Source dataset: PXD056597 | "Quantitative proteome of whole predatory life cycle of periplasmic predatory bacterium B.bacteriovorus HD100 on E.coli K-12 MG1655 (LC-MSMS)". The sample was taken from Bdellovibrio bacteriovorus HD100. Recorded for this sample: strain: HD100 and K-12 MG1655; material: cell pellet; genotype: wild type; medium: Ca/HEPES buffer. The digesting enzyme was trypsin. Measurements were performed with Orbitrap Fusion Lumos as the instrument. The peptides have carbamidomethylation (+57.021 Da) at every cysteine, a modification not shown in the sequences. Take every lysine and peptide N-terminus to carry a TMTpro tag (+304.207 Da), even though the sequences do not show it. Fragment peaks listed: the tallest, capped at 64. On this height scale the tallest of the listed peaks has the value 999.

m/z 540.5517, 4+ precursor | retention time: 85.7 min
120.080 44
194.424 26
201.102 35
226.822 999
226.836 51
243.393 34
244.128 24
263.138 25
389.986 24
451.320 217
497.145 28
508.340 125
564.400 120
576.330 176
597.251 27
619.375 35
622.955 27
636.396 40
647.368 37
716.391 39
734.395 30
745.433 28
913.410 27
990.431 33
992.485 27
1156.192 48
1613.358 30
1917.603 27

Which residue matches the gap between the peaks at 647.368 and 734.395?
The interval measures 87.027 and matches serine (S), residue mass 87.032.

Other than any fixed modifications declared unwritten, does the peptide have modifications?
Nope.

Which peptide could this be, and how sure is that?
  GVDASEEFLSALQGK (0.99)

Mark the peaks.
immonium F 120.080, y1 451.320, y2 508.340, b3 576.330, y3-NH3 619.375, y3 636.396, b4 647.368, b5-H2O 716.391, b5 734.395, b7 992.485

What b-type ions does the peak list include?
b3, b4, b5 and b7.

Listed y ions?
y1, y2 and y3.

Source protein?
GMP synthase [glutamine-hydrolyzing] (guaA, Q6MLD2), residues 269 to 283.